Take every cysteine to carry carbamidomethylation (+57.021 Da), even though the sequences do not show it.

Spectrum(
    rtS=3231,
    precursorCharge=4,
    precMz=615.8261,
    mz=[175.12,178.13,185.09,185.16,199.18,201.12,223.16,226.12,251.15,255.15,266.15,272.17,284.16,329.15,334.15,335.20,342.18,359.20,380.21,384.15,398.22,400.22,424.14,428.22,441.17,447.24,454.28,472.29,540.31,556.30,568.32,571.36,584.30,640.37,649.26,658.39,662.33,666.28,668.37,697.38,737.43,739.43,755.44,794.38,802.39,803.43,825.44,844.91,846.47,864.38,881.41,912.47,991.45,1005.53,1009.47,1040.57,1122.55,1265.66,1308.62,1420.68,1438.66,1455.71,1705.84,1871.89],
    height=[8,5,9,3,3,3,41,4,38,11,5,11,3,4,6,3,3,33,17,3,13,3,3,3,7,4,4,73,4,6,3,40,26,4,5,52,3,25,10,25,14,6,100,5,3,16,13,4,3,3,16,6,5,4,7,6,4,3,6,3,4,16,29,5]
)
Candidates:
1. HIFWLQSKPQGPNGDPSVLSPR: 99%
Formula: C112H170N32O31; Monoisotopic mass: 2459.2710 Da; Error: +1.8 ppm; Explained intensity: 76%; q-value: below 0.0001; Protein: Pru domain-containing protein (SMACR_05728, A0A8S8ZEJ6); Species: Sordaria macrospora; Order not fixed by the main ion series: H1-I2, Q10-D15
Interpreted peaks: {"y1": 175.12, "internal-PS": 185.09, "internal-LS": 201.12, "a2": 223.16, "internal-PQ": 226.12, "b2": 251.15, "y2-NH3": 255.15, "internal-PSV-H2O": 266.15, "y2": 272.17, "internal-PSV": 284.16, "internal-FW": 334.15, "y3-NH3": 342.18, "y3": 359.20, "b3-H2O": 380.21, "internal-PNGD": 384.15, "b3": 398.22, "internal-IFW": 447.24, "y4-H2O": 454.28, "y4": 472.29, "a4": 556.30, "y5": 571.36, "b4": 584.30, "y6-H2O": 640.37, "y6": 658.39, "y13(2+)": 662.33, "b5": 697.38, "y7-H2O": 737.43, "y7": 755.44, "b6": 825.44, "b15-NH3(2+)": 844.91, "b7": 912.47, "b8": 1040.57, "b15": 1705.84}

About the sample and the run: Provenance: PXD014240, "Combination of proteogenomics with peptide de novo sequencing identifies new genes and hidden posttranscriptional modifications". Sample source (organism): Sordaria macrospora. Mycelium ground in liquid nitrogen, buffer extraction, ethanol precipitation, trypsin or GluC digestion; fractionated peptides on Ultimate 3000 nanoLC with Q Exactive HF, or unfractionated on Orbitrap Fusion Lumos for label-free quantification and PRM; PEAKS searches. Proteins were proteolysed with trypsin.